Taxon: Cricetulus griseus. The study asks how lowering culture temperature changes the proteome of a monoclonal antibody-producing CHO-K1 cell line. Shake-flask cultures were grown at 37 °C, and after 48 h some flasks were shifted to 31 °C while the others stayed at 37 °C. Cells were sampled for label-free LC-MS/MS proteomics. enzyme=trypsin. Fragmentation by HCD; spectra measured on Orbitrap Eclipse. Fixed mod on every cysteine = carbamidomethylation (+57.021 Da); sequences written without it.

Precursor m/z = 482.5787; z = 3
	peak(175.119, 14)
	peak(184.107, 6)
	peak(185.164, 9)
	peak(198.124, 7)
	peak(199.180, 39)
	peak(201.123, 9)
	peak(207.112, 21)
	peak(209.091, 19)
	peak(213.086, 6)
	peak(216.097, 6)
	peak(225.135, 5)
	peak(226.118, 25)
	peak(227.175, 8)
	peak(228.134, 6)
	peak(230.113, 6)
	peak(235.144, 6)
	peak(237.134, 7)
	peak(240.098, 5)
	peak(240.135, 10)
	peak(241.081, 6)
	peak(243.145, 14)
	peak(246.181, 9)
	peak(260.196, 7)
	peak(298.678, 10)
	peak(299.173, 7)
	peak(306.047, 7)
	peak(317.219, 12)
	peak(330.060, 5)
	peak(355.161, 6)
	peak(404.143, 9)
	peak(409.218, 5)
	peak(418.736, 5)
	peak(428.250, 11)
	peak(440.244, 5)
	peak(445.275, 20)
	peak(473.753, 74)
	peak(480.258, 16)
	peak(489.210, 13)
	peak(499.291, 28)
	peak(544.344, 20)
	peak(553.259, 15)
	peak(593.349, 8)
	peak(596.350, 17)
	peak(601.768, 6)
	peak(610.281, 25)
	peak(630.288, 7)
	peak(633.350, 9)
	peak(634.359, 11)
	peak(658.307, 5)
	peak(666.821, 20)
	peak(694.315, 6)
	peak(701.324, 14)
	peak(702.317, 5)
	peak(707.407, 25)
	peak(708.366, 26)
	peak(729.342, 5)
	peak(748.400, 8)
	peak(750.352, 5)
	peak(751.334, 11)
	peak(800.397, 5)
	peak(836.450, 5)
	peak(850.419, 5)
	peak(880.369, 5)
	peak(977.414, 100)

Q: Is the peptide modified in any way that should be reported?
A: No modifications to list.

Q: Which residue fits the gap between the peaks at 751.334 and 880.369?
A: That is a gap of 129.035, so it matches glutamate (E) (residue mass 129.043).

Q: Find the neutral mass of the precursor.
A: Multiplying (m/z − 1.00728) by 3 gives a neutral mass of 1444.714 Da.

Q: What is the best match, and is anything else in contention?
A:
* LLNKPENCCGLK	99%

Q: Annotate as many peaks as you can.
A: 260.196 (y2+ +LK) | 317.219 (y3+ +G) | 751.334 (y6+ +NCC) | 880.369 (y7+ +E) | 977.414 (y8+ +P) | 489.210 (y8++) | 553.259 (y9++ +K) | 610.281 (y10++ +N) | 666.821 (y11++ +L) | 227.175 (b2+ +LL) | 601.768 (y10-NH3++) | 658.307 (y11-NH3++) | 199.180 (a2+)

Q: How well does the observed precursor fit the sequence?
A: Expected m/z 482.5795; deviation -1.6 ppm.